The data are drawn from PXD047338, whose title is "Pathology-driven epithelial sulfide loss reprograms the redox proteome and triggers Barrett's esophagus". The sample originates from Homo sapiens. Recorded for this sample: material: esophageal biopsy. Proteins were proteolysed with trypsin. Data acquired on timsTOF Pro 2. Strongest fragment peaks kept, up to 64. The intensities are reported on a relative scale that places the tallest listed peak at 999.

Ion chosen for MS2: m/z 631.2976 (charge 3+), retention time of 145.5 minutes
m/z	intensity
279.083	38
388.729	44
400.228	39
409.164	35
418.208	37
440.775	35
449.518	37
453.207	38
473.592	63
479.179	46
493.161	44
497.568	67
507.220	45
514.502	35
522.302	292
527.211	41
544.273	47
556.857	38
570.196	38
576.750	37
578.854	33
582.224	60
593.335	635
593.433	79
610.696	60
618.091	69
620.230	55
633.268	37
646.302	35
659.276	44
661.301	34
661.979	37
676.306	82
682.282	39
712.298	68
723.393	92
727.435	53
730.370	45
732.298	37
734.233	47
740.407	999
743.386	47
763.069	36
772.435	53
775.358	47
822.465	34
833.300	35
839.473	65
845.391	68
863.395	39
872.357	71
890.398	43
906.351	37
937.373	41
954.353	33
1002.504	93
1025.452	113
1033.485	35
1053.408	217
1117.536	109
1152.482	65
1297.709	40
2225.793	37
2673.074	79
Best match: FGVEQDVDM(diox)VFASFIR - 0.40
Observed mass: 1890.871 Da
Annotation: 740.407 -> y6, 593.335 -> y5, 522.302 -> y4, 1053.408 -> b9, 1117.536 -> y9, 1002.504 -> y8, 1152.482 -> b10, 839.473 -> y7, 775.358 -> b7, 493.161 -> internal DVDM(diox)